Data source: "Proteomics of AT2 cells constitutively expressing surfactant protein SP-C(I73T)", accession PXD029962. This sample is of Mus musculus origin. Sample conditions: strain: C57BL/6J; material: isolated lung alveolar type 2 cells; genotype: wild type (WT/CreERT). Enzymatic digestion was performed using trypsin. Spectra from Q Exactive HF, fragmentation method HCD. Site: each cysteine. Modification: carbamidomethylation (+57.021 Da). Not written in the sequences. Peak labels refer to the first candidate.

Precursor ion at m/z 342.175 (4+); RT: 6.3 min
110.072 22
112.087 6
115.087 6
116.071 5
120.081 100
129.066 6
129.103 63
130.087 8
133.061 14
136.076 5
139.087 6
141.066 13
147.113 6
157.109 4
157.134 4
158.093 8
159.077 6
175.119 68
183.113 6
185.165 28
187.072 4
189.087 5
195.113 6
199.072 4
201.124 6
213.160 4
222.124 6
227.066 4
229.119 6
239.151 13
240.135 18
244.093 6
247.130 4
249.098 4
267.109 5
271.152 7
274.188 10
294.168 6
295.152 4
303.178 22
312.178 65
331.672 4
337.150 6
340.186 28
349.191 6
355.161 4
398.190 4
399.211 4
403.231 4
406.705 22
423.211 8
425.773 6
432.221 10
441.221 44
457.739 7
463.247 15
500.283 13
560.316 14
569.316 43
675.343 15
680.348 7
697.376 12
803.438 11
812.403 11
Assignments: y1 +R at 175.12 | y2 +Q at 303.18 | y3 +E at 432.22 | y4 +K at 560.32 | y5 +D at 675.34 | y6 +K at 803.44 | y1-H2O at 157.11 | y1-NH3 at 158.09 | y7-NH3(2+) at 457.74 | int(QKDK) at 500.28 | imm. R-NH3 at 112.09 | imm. F at 120.08
Top candidate: FADTQKDKEQR, probability 99%
Modified residues: none
Elemental formula: C57H92N18O21
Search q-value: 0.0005
Taxon: Mus musculus
Precursor neutral mass: 1364.671 Da
Residues the ladder does not order: F1-Q5
Probably mixed in: VLDQKEHR/3 at m/z 342.19, with b2 at 213.16 | y2 at 312.18 | y3 at 441.22 | y4 at 569.32 | y5 at 697.38 | y6 at 812.40